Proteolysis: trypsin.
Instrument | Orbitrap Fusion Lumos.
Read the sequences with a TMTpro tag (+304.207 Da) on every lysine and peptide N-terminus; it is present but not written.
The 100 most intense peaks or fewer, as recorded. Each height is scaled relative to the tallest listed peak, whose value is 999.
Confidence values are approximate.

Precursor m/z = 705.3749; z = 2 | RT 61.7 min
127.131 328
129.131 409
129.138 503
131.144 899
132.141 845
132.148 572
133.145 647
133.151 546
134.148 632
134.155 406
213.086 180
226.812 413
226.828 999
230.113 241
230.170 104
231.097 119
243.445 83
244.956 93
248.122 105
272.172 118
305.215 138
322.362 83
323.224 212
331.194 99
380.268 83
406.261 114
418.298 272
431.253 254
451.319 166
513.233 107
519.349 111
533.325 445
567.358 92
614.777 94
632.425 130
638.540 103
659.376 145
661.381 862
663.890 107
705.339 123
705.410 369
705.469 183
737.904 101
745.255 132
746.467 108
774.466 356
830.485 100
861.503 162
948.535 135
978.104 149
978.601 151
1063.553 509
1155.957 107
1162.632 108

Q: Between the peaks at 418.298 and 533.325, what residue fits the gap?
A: The peaks are 115.027 apart, matching aspartate (D) with residue mass 115.027.

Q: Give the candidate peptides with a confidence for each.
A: IDQLSSDVQT
Confidence: firm, 99%
Other candidates: n/a

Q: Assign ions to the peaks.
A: 131.144 is reporter, 661.381 is b3, 132.141 is reporter, 133.145 is reporter, 134.148 is reporter, 132.148 is reporter, 133.151 is reporter, 1063.553 is b7, 129.138 is reporter, 533.325 is b2, 129.131 is reporter, 134.155 is reporter, 774.466 is b4, 127.131 is reporter, 418.298 is b1, 230.113 is y2-H2O, 861.503 is b5, 305.215 is whole tag, 948.535 is b6, 231.097 is y2-NH3, 746.467 is a4, 1162.632 is b8, 248.122 is y2

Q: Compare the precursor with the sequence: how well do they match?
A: Calculated m/z 705.3758 implies an error of -1.3 ppm.

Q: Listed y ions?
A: y2.